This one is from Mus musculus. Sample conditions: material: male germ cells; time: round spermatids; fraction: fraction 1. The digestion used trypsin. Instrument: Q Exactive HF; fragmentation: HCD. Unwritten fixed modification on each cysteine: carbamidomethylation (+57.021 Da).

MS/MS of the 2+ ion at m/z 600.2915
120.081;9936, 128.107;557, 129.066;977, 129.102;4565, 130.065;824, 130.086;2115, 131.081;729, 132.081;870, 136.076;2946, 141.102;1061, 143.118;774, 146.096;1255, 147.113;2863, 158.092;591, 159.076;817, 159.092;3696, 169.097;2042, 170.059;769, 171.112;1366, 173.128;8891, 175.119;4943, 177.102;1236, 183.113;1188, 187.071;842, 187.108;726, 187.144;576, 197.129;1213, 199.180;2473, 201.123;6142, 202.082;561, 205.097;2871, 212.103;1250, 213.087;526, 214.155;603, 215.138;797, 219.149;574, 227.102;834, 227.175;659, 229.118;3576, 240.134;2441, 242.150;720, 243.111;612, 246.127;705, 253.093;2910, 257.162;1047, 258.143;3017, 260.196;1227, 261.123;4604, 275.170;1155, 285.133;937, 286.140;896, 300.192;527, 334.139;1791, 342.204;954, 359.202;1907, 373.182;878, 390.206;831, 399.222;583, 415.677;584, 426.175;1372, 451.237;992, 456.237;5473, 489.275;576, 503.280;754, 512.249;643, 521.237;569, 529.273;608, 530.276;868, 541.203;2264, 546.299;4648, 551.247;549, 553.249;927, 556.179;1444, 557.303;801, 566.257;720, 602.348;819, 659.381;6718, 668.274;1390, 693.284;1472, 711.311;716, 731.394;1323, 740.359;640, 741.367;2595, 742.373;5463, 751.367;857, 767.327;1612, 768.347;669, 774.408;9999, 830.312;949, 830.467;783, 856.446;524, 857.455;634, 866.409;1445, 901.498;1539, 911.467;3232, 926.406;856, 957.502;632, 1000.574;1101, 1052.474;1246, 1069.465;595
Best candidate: (+26)-DFHDLGVNTR (0.85); another sequence or form (0.15)
Mods: an acetaldehyde adduct on the N-terminus
Explained intensity: 33%
Cleavages seen: 7 of 9
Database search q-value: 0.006
Protein match: Piwi-like protein 1 (Piwil1, Q9JMB7)
Protein positions: 86-95
Precursor neutral mass: 1198.568 Da
Order not shown by the fragments: D1-F2, N8-T9
Matched peaks: 120.081 [Imm-F], 158.092 [y1-NH3], 175.119 [y1], 261.123 [a2], 286.140 [DLG internal], 373.182 [y3-NH3], 390.206 [y3], 426.175 [b3], 456.237 [y8++], 489.275 [y4], 529.273 [y5-NH3], 541.203 [b4], 546.299 [y5], 659.381 [y6], 711.311 [b6], 774.408 [y7], 911.467 [y8]